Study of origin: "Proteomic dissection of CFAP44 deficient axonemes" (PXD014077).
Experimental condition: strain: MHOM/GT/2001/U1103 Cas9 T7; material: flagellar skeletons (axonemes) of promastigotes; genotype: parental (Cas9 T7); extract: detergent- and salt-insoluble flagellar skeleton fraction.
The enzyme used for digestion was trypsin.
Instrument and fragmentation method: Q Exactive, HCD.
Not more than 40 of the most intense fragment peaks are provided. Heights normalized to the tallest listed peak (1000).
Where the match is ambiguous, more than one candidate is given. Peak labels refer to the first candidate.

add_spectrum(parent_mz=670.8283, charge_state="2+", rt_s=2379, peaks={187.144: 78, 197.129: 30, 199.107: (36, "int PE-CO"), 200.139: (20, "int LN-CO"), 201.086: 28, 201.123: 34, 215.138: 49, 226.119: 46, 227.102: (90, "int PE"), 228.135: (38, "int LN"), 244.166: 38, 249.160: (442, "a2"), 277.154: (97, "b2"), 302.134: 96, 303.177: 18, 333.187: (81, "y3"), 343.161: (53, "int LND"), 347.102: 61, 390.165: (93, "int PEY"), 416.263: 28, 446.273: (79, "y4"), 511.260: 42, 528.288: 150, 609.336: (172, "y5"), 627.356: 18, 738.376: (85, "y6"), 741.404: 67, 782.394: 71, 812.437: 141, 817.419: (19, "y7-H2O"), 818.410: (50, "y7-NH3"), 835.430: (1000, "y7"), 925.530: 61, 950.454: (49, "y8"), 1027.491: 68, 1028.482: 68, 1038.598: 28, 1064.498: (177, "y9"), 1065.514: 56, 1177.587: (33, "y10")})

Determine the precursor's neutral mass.
First m/z − 1.00728, then × 2: 1339.642 Da.

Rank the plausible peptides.
1. YLNDPEYLGTR, confident

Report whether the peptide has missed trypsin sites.
No missed cleavages.